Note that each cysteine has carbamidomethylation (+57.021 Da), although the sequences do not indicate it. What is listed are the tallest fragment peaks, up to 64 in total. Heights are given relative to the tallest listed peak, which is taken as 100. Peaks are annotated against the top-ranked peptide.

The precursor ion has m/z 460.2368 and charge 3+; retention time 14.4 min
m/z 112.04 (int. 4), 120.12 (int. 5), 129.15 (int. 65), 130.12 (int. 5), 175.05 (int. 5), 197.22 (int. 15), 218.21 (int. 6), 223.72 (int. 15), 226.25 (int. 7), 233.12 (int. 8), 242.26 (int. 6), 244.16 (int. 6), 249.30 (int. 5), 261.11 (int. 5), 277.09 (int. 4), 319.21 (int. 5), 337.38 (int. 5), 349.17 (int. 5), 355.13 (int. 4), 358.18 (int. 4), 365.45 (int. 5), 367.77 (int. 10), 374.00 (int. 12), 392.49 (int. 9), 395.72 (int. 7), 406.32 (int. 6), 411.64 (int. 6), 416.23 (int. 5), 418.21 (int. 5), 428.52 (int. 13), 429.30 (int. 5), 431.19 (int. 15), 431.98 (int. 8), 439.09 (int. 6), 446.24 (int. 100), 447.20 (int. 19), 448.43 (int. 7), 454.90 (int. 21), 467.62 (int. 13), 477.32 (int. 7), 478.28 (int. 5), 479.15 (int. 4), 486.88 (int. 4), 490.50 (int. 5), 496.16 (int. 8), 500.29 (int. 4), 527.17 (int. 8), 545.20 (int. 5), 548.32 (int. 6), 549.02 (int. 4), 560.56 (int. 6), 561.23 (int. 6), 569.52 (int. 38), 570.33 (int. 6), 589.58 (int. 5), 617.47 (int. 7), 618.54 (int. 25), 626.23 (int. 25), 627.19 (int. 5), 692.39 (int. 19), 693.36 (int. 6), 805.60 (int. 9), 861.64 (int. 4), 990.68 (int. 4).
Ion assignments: 349.17 -> y3 +SSR, 446.24 -> y4 +P, 223.72 -> y4++, 561.23 -> y5 +D, 431.19 -> y8++ +DKG, 569.52 -> y10++ +FE, 626.23 -> y11++ +I, 242.26 -> b2 +KI, 467.62 -> b8++, 500.29 -> b4-H2O, 374.00 -> y7++ or y10-H2O+++, 120.12 -> imm F, 447.20 -> y4 iso1
Best candidate: KIFEDKGDPSSR [0.99]
Modifications: none
Chemical formula: C59H95N17O21
Theoretical neutral mass: 1377.6888 Da
Mass error: -0.2 ppm
Intensity explained: 38%
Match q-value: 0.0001
Protein match: Magnesium transport protein CorA (BK022_09005, A0A1S1P6U6)
Organism: Methylorubrum extorquens

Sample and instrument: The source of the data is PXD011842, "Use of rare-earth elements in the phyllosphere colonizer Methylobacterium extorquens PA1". Sample source (organism): Methylorubrum extorquens PA1. Digestion protease: trypsin. Acquisition details: instrument Orbitrap Fusion, fragmentation HCD. Fragments were measured at unit resolution, so match them within 0.5 m/z.